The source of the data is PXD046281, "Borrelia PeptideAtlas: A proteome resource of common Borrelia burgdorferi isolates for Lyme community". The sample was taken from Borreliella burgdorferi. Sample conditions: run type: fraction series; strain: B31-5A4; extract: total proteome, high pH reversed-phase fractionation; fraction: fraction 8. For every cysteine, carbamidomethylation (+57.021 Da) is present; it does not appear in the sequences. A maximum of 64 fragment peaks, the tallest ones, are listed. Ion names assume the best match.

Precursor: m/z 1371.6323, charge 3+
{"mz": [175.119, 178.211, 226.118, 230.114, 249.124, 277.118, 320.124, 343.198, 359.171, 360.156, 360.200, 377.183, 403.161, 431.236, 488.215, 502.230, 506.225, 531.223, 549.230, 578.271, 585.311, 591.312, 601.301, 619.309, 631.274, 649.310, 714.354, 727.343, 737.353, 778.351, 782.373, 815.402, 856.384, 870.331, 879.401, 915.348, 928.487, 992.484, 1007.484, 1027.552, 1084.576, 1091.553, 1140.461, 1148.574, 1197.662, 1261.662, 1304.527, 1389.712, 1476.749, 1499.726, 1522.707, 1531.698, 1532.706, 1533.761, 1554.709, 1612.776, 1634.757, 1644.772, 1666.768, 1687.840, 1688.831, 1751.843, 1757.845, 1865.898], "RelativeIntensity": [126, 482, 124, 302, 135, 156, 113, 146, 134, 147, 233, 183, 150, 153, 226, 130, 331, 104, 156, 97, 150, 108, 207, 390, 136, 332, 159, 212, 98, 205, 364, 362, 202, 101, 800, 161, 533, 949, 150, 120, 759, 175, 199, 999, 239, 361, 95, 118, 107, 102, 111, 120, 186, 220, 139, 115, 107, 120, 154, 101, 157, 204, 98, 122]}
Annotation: 175.119 -> y1 +R | 360.200 -> y3 +NA | 431.236 -> y4 +A | 578.271 -> y5 +M(+15.99) | 649.310 -> y6 +A | 778.351 -> y7 +E | 992.484 -> y9 +IT | 1091.553 -> y10 +V | 1148.574 -> y11 +G | 1261.662 -> y12 +L | 1389.712 -> y13 +Q | 1476.749 -> y14 +S | 1533.761 -> y15 +G | 277.118 -> b2 +EF | 506.225 -> b4 +TQ | 619.309 -> b5 +I | 782.373 -> b6 +Y | 1007.484 -> b8 +PQ | 585.311 -> y6-CH4SO | 714.354 -> y7-CH4SO | 815.402 -> y8-CH4SO | 928.487 -> y9-CH4SO | 1027.552 -> y10-CH4SO | 1084.576 -> y11-CH4SO | 1197.662 -> y12-CH4SO | 360.156 -> b3-H2O | 488.215 -> b4-H2O | 601.301 -> b5-H2O | 249.124 -> a2 | 591.312 -> a5 | 226.118 -> int. PQ | 230.114 -> int. TQ | 343.198 -> int. TQI | 359.171 -> int. FTQ-H2O | 377.183 -> int. FTQ | 502.230 -> int. EIW(+15.99)G
Top hit: EFTQIYPQPS(+79.97)WVEHDPTEIW(+15.99)GSQLGVITEAM(+15.99)ANAR, probability 0.40; or EFTQIYPQPSWVEHDPT(+79.97)EIW(+15.99)GSQLGVITEAM(+15.99)ANAR, probability 0.30; or EFTQIYPQPSW(+15.99)VEHDPT(+79.97)EIWGSQLGVITEAM(+15.99)ANAR, probability 0.30
These differ only in where the modification sits.
Observed mass: 4111.875 Da